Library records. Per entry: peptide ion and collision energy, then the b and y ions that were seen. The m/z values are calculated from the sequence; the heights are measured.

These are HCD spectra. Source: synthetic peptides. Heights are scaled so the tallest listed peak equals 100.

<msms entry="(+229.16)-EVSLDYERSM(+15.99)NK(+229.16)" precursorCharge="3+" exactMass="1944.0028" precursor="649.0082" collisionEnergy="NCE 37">
<moz>773.424 359.213 490.319 545.313 586.800 458.281 376.276 658.397 1065.530 936.488 611.319 1569.742 724.386 440.747 637.354 744.372 793.906 654.835 785.374</moz>
<abundance>100 34 21 21 21 18 14 13 13 12 10 6 5 4 3 3 3 1 1</abundance>
<ion>"b5" "b1" "y2" "b3" "y7++" "b2" "y1" "b4" "b7" "b6" "b8++" "b11" "y4" "y5++" "y3" "y10++" "y11++" "b9++" "b11++"</ion>
</msms>

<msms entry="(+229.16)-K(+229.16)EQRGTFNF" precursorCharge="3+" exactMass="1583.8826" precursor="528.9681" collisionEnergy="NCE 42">
<moz>166.086 358.739 422.768 579.853 294.218 280.129 710.409 869.426 653.388 500.819 587.428 998.469</moz>
<abundance>100 78 54 40 38 28 26 18 14 12 12 10</abundance>
<ion>"y1" "b2++" "b3++" "b6++" "b1++" "y2" "b8++" "y7" "b7++" "b4++" "b1" "y8"</ion>
</msms>

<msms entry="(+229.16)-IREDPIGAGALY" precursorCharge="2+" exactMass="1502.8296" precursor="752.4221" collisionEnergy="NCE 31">
<moz>605.343 569.825 661.885 1209.679 295.165 761.419 541.314 1138.642 505.795 953.562 182.081 1010.583 477.285 1081.620 551.282 628.398 1322.763 499.355 840.478 1161.590 343.254</moz>
<abundance>100 59 50 25 15 15 11 11 8 8 7 7 6 6 3 3 3 2 2 2 1</abundance>
<ion>"b10++" "b9++" "b11++" "b10" "y2" "y8" "b8++" "b9" "b7++" "b6" "y1" "b7" "b6++" "b8" "y6" "b3" "b11" "b2" "b5" "y11" "b1"</ion>
</msms>

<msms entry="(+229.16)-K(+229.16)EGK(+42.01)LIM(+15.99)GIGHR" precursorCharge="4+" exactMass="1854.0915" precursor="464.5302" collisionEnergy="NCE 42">
<moz>472.302 528.845 369.199 539.305 175.119 585.387 387.250 358.739 482.283 312.178 686.340 943.598 156.593 294.218 587.428</moz>
<abundance>100 41 23 22 18 8 6 5 5 4 4 2 1 1 1</abundance>
<ion>"b4++" "b5++" "y3" "y5" "y1" "b6++" "b3++" "b2++" "y4" "y2" "y6" "b4" "y2++" "b1++" "b1"</ion>
</msms>

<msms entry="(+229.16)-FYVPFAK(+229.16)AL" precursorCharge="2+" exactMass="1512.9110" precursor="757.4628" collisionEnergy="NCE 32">
<moz>875.555 639.370 540.302 1137.687 377.239 656.397 974.624 691.915 631.434 778.502 560.397</moz>
<abundance>100 62 41 23 22 21 21 15 8 6 5</abundance>
<ion>"y6" "b3" "b2" "y8" "b1" "b7++" "y7" "b8++" "y4" "y5" "y3"</ion>
</msms>

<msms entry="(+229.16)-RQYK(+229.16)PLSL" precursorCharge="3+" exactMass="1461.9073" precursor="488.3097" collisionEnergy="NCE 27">
<moz>517.829 429.271 219.134 132.102 622.898 193.639 666.414 386.271 257.669</moz>
<abundance>100 64 61 20 18 16 16 14 11</abundance>
<ion>"b4++" "y4" "y2" "y1" "b6++" "b1++" "b7++" "b1" "b2++"</ion>
</msms>

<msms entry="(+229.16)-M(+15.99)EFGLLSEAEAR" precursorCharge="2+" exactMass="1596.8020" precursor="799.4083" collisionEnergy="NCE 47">
<moz>246.156 175.119 446.236 575.278 662.310 710.338 1092.568 945.500 823.422 375.199 775.394 377.206 1221.611 506.248 653.317</moz>
<abundance>100 85 33 11 11 11 11 10 9 7 7 5 4 3 3</abundance>
<ion>"y2" "y1" "y4" "y5" "y6" "b4" "y10" "y9" "b5" "y3" "y7" "b1" "y11" "b2" "b3"</ion>
</msms>

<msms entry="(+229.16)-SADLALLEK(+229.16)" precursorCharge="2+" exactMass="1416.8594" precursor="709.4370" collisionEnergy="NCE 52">
<moz>503.266 317.202 616.350 388.239 687.387 376.276 505.318 618.402</moz>
<abundance>100 29 20 13 13 12 3 2</abundance>
<ion>"b3" "b1" "b4" "b2" "b5" "y1" "y2" "y3"</ion>
</msms>

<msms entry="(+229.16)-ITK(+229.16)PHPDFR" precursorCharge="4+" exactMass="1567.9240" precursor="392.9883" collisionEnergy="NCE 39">
<moz>401.284 322.187 437.214 267.637 534.267 175.119 343.254 518.339 449.810 444.302 768.379 345.895 416.589</moz>
<abundance>100 78 26 20 16 13 10 8 7 6 2 1 1</abundance>
<ion>"b3++" "y2" "y3" "y4++" "y4" "y1" "b1" "b5++" "b4++" "b2" "y6" "b5+++" "b7+++"</ion>
</msms>

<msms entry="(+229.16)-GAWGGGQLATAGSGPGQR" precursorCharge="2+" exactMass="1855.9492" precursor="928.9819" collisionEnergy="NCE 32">
<moz>358.229 544.308 843.431 175.119 658.351 1313.656 901.449 601.330 287.192 830.411 956.515 1027.552 1199.613 457.252 1256.634 514.273 729.364 1014.533 1128.600 1499.735 715.372 1400.712 1343.691 1142.591 1570.772 1682.845 303.178 750.371</moz>
<abundance>100 72 53 49 47 43 41 37 35 35 35 34 29 28 28 26 26 25 22 19 16 12 10 9 6 4 3 3</abundance>
<ion>"b2" "b3" "b7" "y1" "b5" "y15" "y10" "b4" "b1" "y9" "b8" "b9" "y13" "y4" "y14" "y5" "y8" "y11" "b10" "y16" "b6" "b14" "b13" "y12" "y17" "b17" "y2" "y16++"</ion>
</msms>